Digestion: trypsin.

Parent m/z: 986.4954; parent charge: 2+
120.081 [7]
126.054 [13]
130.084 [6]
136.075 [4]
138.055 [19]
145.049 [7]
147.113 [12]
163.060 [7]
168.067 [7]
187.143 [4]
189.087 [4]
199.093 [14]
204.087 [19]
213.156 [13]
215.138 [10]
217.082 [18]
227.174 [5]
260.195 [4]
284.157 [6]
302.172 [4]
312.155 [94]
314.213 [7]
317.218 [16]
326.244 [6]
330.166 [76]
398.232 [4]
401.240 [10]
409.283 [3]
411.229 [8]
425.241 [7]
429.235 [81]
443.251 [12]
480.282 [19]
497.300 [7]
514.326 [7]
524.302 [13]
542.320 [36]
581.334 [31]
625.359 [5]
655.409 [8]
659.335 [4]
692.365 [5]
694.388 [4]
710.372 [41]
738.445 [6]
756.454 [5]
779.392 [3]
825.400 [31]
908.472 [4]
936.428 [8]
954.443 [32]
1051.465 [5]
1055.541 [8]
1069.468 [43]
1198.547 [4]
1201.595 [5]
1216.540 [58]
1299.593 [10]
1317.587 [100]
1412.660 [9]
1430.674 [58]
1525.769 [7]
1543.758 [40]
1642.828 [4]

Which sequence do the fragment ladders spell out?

A precursor at m/z 986.4954 with charge 2+ means a neutral mass of 1970.976 Da.

y series, reading in from the C-terminus, initial value water plus a proton (19.018):
y1 147.113: +128.095 = K
y2 260.195: +113.082 = L/I
y3 317.218: +57.023 = G
y4 480.282: +163.064 = Y
y5 581.334: +101.052 = T
y6 710.372: +129.038 = E
y7 825.400: +115.028 = maybe D
y8 954.443: +129.043 = E
y9 1069.468: +115.025 = D
y10 1216.540: +147.072 = F
y11 1317.587: +101.047 = T
y12 1430.674: +113.087 = L/I
y13 1543.758: +113.084 = L/I
y14 1642.828: +99.070 = V
Interval from the last y ion to the full peptide (MH+): 329.16 = a stretch that the mass alone does not identify

Stepping through the b ions from the N-terminus, beginning from a proton (1.007):
b2 217.082: +216.075 = a gap consistent with C + L/I, or D + T, or E + S
b3 330.166: +113.084 = L/I
b4 429.235: +99.069 = V
b5 542.320: +113.085 = L/I
b6 655.409: +113.089 = L/I
b7 756.454: +101.045 = T

Partial sequence: {216.075}LVLLTFDE{115.028}ETYGLK. I and L are not distinguished.

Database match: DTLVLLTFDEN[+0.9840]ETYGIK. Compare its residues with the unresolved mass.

216.075 = DT (calculated 216.075)
115.028 = N[+0.9840] (calculated 115.027)
Total: 1970.972 Da calculated, 1970.976 Da from the precursor.

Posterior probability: 99%
Peak identities:
immonium F 120.081
y_1-17 130.084
immonium Y 136.075
y_1 147.113
TL-28 internal 187.143
a_2 189.087
TL internal 215.138
b_2 217.082
LL internal 227.174
y_2 260.195
a_3 302.172
b_3-18 312.155
y_3 317.218
LVL internal 326.244
b_3 330.166
a_4 401.240
b_4-18 411.229
b_4 429.235
y_4 480.282
a_5 514.326
b_5-18 524.302
b_5 542.320
y_5 581.334
b_6 655.409
y_6-18 692.365
y_6 710.372
b_7-18 738.445
b_7 756.454
y_7 825.400
y_8-18 936.428
y_8 954.443
y_9-18 1051.465
y_9 1069.468
y_10 1216.540
y_11 1317.587
y_12-18 1412.660
y_12 1430.674
y_13 1543.758
y_14 1642.828